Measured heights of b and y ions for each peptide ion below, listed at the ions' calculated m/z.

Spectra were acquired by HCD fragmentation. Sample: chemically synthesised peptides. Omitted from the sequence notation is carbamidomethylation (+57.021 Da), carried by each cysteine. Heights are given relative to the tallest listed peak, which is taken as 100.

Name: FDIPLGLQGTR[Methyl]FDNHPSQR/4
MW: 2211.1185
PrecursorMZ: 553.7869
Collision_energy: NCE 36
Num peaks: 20
175.119 6 y1
244.135 7 y4(2+)
263.103 32 b2
369.686 3 y6(2+)
390.210 4 y3
487.262 31 y4
523.934 1 y13(3+)
542.941 10 y14(3+)
580.636 10 y15(3+)
612.987 17 y16(3+)
624.321 3 y5
636.316 1 y10(2+)
664.826 22 y11(2+)
728.856 24 y12(2+)
738.364 14 y6
785.398 7 y13(2+)
813.908 100 y14(2+)
870.450 47 y15(2+)
918.977 7 y16(2+)
1000.460 1 y8

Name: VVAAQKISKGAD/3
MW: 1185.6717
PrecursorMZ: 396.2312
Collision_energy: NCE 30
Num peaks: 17
134.045 13 y1
199.144 23 b2
205.082 5 y2
262.103 2 y3
270.181 3 b3
359.708 6 y7(2+)
390.198 16 y4
423.738 10 y8(2+)
459.256 31 y9(2+)
477.230 43 y5
494.775 100 y10(2+)
544.309 34 y11(2+)
590.314 41 y6
718.409 46 y7
846.468 6 y8
917.505 9 y9
988.542 2 y10

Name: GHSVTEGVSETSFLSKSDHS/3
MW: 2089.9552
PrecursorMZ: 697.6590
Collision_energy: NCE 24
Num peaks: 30
195.088 95 b2
243.109 10 y2
282.120 20 b3
381.188 10 b4
387.193 5 y7(2+)
445.168 10 y4
460.727 10 y8(2+)
482.236 5 b5
504.243 10 y9(2+)
542.749 5 b11(2+)
554.767 15 y10(2+)
573.263 10 y5
611.278 10 b6
619.288 5 y11(2+)
660.295 35 y6
662.804 15 y12(2+)
668.300 10 b7
740.849 15 y14(2+)
767.368 15 b8
773.379 20 y7
805.371 15 y15(2+)
855.894 40 y16(2+)
905.429 30 y17(2+)
920.447 10 y8
924.934 15 b18(2+)
948.945 100 y18(2+)
983.443 5 b10
1007.479 15 y9
1108.527 10 y10
1324.602 5 y12

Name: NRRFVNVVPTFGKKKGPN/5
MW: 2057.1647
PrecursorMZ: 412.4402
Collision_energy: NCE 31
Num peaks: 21
133.061 2 y1
230.114 4 y2
287.135 4 y3
337.198 4 b5(2+)
358.542 4 y10(3+)
364.724 3 y7(2+)
394.220 100 b6(2+)
395.228 9 b10(3+)
415.230 6 y4
438.259 13 y8(2+)
443.754 79 b7(2+)
444.251 38 b11(3+)
488.782 12 y9(2+)
493.288 4 b8(2+)
537.309 65 y10(2+)
543.325 6 y5
671.420 1 y6
728.441 6 y7
787.432 2 b6
875.510 5 y8
976.557 2 y9

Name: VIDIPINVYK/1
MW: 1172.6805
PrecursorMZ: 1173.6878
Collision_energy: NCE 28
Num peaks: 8
213.160 5 b2
328.187 19 b3
441.271 7 b4
523.287 16 y4
538.324 9 b5
733.424 100 y6
846.508 21 y7
864.519 12 b8

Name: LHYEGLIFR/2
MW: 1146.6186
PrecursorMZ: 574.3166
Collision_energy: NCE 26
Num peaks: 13
175.119 3 y1
251.150 72 b2
322.187 2 y2
414.214 13 b3
435.271 2 y3
517.775 71 y8(2+)
543.256 4 b4
605.377 11 y5
713.362 2 b6
734.420 21 y6
826.446 1 b7
897.483 100 y7
1034.542 1 y8